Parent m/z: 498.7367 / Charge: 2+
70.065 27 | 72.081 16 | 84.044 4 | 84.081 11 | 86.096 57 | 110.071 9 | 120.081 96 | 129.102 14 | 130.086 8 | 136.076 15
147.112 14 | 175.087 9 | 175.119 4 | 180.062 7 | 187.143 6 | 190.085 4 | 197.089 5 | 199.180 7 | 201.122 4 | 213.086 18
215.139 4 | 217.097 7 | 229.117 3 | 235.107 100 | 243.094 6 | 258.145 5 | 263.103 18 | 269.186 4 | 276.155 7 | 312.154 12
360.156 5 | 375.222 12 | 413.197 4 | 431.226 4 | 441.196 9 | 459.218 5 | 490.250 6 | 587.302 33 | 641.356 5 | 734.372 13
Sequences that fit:
1. DFFPDVEK, 99%
Mods: none; Monoisotopic mass: 995.4600 Da; Protein: Splicing factor ESS-2 homolog (ESS2, Q96DF8); Measured neutral mass: 995.459 Da; Order not shown by the fragments: D1-F2
Fragment assignments: 235.107: a2, 120.081: imm F, 587.302: y5, 70.065: imm P, 213.086: internal PD, 263.103: b2, 72.081: imm V, 129.102: y1-18, 147.112: y1, 734.372: y6, 312.154: internal PDV, 375.222: y3, 84.081: imm K-17, 441.196: internal PDVE, 130.086: y1-17, 276.155: y2, 490.250: y4, 258.145: y2-18, 360.156: internal FPD, 201.122: internal VE-28, 84.044: imm E-18, 229.117: internal VE

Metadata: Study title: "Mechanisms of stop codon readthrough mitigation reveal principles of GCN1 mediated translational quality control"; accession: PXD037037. Species listed for the study: Caenorhabditis elegans and Homo sapiens. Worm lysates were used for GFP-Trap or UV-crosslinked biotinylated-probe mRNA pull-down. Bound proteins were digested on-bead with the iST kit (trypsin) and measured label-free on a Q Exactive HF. The protease here was trypsin. Acquisition: HCD on Q Exactive HF.